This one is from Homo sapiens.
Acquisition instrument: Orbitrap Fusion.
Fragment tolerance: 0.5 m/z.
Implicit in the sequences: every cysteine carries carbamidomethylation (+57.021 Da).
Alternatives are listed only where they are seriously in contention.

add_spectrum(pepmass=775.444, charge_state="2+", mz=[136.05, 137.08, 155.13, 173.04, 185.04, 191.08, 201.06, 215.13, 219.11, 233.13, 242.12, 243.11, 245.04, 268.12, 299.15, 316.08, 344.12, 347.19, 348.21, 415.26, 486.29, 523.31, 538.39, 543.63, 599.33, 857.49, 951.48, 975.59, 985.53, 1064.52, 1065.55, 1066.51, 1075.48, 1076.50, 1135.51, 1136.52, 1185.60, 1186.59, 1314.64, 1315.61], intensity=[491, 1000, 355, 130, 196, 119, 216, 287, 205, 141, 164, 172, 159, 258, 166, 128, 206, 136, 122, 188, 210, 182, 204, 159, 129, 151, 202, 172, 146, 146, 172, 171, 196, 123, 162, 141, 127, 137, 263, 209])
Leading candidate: K[+8.0142]VESLQEEIAFLK[+8.0142] - very high
PTMs: a heavy SILAC label on K1 and a heavy SILAC label on K13 | Calculated mass: 1548.8734 Da | Explained intensity: 49% | Backbone bonds with an ion: 9 of 12 | Measured neutral mass: 1548.873 Da | Residues the ladder does not order: K1-V2, S4-L5
Matched peaks: 137.08 -> y1-H2O+ | 155.13 -> y1+ | 1314.64 -> y11+ | 268.12 -> y2+ | 486.29 -> y4+ | 1315.61 -> y11+ M+1 | 219.11 -> b2-NH3+ | 951.48 -> b8+ | 415.26 -> y3+ | 1135.51 -> b10+ | 857.49 -> y7+ | 1064.52 -> b9+ | 985.53 -> y8+ | 1136.52 -> b10+ M+1 | 347.19 -> b3-H2O+ | 599.33 -> y5+ | 1185.60 -> y10+